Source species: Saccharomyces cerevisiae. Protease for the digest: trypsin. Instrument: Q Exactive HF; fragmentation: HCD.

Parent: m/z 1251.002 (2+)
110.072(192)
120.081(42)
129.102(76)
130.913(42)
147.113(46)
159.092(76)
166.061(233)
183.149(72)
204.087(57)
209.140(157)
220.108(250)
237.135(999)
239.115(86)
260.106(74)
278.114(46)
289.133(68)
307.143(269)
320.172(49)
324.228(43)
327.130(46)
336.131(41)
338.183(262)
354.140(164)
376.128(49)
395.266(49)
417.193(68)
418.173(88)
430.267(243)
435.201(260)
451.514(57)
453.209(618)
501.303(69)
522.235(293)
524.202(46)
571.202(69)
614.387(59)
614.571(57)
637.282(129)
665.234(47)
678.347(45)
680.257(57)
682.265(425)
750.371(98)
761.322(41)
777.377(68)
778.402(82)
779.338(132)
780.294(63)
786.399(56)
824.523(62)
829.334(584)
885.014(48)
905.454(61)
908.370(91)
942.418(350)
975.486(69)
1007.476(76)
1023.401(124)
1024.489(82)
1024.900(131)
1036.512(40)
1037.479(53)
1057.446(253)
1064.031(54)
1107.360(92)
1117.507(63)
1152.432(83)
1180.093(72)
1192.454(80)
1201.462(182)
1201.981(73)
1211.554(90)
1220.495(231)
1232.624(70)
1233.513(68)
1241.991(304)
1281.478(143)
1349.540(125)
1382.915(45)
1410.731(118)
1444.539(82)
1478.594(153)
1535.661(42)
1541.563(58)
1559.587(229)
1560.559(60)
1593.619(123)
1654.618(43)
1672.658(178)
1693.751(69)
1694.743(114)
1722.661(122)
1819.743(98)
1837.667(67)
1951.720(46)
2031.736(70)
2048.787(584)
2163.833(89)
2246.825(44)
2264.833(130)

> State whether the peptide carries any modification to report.
Yes. To report: carbamidomethylation on C16 and carbamidomethylation on C19.

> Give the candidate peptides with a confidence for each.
{"VHTDPNDEDEEYDIFC(cam)SQC(cam)K": "99%"}

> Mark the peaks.
b2 237.135
b4 453.209
y6 829.334
y16 2048.787
y5 682.265
y7 942.418
prec-18(2+) 1241.991
y4 522.235
y2 307.143
b3 338.183
y3 435.201
y8 1057.446
y9 1220.495
b13 1559.587
imm H 110.072
y19(2+) 1201.462
b14 1672.658
HTD internal 354.140
a2 209.140
y11 1478.594
b11 1281.478
b7 779.338
y16(2+) 1024.900
y18 2264.833
y10 1349.540
b9 1023.401
y12 1593.619
y13 1722.661
b15 1819.743
b8 908.370
y17 2163.833
y3-17 418.173
HT internal 239.115
b10 1152.432
b12 1444.539
y19-18(2+) 1192.454
y1-18 129.102
y16-17 2031.736
PNDED internal 571.202
y2-18 289.133
y3-18 417.193
y14 1837.667
b13(2+) 780.294
b13-18 1541.563
b3-18 320.172
C(cam)SQ internal 376.128
y5-17 665.234
y15 1951.720
DPN internal 327.130
y1 147.113
y18-18 2246.825
imm F 120.081
HTD-18 internal 336.131
b7-18 761.322

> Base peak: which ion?
The peak at m/z 237.135 is b2: the first 2 residues (VH), charge 1+.

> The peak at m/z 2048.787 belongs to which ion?
The signal at m/z 2048.787 corresponds to y16, namely the last 16 residues (PNDEDEEYDIFCSQCK), charge 1+.

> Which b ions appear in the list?
b2, b3, b4, b7, b8, b9, b10, b11, b12, b13, b14 and b15.